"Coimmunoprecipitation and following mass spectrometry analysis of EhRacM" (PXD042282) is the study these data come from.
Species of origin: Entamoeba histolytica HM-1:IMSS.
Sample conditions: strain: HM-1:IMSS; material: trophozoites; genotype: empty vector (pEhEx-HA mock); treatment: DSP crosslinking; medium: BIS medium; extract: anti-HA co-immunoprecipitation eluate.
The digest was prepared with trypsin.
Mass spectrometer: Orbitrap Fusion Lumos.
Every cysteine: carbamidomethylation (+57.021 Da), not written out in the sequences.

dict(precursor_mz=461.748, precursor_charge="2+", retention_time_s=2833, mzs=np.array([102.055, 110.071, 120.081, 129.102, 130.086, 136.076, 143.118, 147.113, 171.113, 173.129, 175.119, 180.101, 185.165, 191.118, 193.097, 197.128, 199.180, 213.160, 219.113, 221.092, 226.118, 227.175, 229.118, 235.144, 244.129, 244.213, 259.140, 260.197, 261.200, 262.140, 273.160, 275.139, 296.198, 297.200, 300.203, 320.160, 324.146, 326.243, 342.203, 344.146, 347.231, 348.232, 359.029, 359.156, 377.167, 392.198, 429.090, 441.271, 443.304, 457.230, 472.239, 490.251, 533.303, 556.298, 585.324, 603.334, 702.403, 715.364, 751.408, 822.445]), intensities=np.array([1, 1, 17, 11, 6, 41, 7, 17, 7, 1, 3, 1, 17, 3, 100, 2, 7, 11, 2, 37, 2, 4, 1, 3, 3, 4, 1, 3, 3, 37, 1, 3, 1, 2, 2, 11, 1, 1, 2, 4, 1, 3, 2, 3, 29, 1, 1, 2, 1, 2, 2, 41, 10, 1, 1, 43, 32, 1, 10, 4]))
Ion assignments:
y1 147.113
y2 262.140
y3 377.167
y4 490.251
y5 603.334
y6 702.403
b2 221.092
b3 320.160
y1-H2O 129.102
y1-NH3 130.086
y2-H2O 244.129
y3-H2O 359.156
y4-H2O 472.239
y5-H2O 585.324
a2 193.097
int. VI-CO 185.165
int. II-CO 199.180
int. VI 213.160
int. II 227.175
int. ID 229.118
int. VII 326.243
int. IID 342.203
int. IDD 344.146
int. VIID 441.271
int. IIDD 457.230
Imm-Y 136.076
Interpretation: GYVIIDDK
Estimated probability: 0.99
PTMs: none
Molecular formula: C42H67N9O14
Theoretical neutral mass: 921.4807 Da
Bond coverage: 6 of 7